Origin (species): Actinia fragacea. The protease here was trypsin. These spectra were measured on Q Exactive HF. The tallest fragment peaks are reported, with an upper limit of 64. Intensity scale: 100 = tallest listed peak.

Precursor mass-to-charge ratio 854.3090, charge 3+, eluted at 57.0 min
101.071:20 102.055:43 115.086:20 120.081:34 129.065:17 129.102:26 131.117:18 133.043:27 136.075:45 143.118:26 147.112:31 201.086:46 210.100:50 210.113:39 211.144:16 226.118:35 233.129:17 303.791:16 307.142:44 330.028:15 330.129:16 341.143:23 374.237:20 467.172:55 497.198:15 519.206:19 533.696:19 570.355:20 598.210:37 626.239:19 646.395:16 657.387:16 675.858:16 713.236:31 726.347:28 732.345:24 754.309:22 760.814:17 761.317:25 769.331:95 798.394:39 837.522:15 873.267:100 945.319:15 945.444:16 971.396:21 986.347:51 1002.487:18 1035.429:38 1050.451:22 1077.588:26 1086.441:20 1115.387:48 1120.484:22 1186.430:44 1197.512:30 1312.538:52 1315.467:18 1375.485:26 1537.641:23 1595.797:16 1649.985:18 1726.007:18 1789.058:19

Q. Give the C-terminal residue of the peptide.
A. Lysine, i.e. K.

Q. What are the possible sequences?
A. YGFEEC[Carbamidomethyl]QC[Carbamidomethyl]TAEAELC[Carbamidomethyl]DMC[Carbamidomethyl]C[Carbamidomethyl]K [confident, 99%]

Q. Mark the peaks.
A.
y1 147.112
y2 307.142
y3 467.172
y4 598.210
y5 713.236
y6 873.267
y7 986.347
y8 1115.387
y9 1186.430
y10 1315.467
b4 497.198
b5 626.239
b11 1375.485
y1-H2O 129.102
internal-EAE 330.129
imm. Q 101.071
imm. E 102.055
imm. F 120.081
imm. C(cam) 133.043
imm. Y 136.075

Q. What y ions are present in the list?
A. y1, y2, y3, y4, y5, y6, y7, y8, y9 and y10.

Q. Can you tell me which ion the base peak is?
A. The ion y6 accounts for m/z 873.267: the last 6 residues (CDMCCK), charge 1+.

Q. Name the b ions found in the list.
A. b4, b5 and b11.